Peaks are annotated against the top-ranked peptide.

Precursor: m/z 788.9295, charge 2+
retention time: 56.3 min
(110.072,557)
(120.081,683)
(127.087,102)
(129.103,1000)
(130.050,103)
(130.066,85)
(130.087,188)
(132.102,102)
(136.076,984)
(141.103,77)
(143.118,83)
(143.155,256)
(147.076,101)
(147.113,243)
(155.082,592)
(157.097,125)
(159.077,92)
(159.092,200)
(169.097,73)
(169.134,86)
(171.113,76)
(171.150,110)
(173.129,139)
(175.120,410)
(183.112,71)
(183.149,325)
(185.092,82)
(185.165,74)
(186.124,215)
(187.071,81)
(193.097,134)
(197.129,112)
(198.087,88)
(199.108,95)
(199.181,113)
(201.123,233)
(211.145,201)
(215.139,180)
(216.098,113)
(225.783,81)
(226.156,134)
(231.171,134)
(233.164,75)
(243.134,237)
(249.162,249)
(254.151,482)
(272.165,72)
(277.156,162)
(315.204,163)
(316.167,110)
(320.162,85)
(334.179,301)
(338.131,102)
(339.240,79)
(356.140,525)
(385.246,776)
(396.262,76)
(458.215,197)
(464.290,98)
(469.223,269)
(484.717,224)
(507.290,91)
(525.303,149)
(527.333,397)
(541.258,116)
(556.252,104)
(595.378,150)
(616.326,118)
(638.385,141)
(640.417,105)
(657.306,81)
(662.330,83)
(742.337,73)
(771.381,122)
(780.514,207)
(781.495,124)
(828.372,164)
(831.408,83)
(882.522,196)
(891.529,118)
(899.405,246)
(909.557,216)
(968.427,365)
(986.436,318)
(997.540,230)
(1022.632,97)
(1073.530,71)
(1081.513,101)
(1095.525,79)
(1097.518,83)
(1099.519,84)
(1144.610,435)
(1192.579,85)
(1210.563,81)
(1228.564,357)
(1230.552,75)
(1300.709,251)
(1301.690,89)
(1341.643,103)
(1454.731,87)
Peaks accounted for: 136.076: immonium Y, 120.081: immonium F, 1144.610: y10, 175.120: y1, 527.333: y5, 334.179: b3, 1300.709: y12, 249.162: a2, 997.540: y9, 882.522: y8, 277.156: b2, 316.167: b3-H2O, 640.417: y6, 320.162: YGV internal
Candidate: IYGVFDNQLPAALR (prob. 99%)
Precursor mass error: +2.2 ppm | Explained intensity: 24% | Cleavages seen: 8 of 13 | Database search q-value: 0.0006 | Neutral mass: 1575.844 Da | Stretches of unproven order: I1-Y2, N7-Q8, P10-L13

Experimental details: The digesting enzyme was trypsin. Note that fragmentation was by HCD.